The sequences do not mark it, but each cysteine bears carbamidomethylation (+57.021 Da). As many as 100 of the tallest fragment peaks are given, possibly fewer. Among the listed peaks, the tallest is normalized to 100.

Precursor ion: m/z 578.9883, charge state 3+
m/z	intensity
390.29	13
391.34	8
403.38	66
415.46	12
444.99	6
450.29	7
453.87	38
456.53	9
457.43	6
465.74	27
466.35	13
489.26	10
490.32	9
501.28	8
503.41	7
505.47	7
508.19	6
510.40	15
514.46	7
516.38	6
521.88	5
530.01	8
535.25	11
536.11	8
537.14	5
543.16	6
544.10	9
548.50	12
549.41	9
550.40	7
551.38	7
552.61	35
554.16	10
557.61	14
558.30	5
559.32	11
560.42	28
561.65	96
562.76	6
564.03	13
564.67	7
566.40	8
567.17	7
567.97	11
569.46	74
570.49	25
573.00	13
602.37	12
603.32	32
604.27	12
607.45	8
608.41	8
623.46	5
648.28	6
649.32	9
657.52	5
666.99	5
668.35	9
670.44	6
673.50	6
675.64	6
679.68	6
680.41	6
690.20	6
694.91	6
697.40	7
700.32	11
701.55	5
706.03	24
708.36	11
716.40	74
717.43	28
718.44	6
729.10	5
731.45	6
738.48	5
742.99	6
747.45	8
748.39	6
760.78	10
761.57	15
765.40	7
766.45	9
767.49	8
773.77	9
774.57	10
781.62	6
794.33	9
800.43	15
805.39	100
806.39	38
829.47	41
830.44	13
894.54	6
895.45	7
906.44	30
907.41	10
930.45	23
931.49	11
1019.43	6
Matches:
1. RLDAFIITPEEFKR	0.99
Modifications: none; Elemental formula: C80H127N21O22; Calculated monoisotopic mass: 1733.9465 Da; Precursor mass error: -1.9 ppm; Share of listed intensity explained: 41%; Cleavages seen: 6 of 13; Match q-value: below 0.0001; Measured neutral mass: 1733.943 Da
Peak annotations: 403.38 -> y6(2+) | 415.46 -> b7(2+) | 450.29 -> y3 | 453.87 -> y7(2+) | 465.74 -> b8(2+) | 510.40 -> y8(2+) | 573.00 -> parent-H2O(3+) | 603.32 -> b5 | 604.27 -> b5 isotope | 708.36 -> y5 | 716.40 -> b6 | 717.43 -> b6 isotope | 805.39 -> y6 | 806.39 -> y6 isotope | 829.47 -> b7 | 830.44 -> b7 isotope | 906.44 -> y7 | 907.41 -> y7 isotope | 930.45 -> b8 | 931.49 -> b8 isotope | 1019.43 -> y8

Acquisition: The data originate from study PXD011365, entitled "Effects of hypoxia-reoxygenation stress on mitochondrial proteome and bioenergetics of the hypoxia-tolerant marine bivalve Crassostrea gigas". This one is from Magallana gigas. Sample details: material: gill mitochondria; extract: phosphoprotein-enriched mitochondrial proteins. Proteolysis: trypsin. MS2 resolution: low (0.5 m/z tolerance).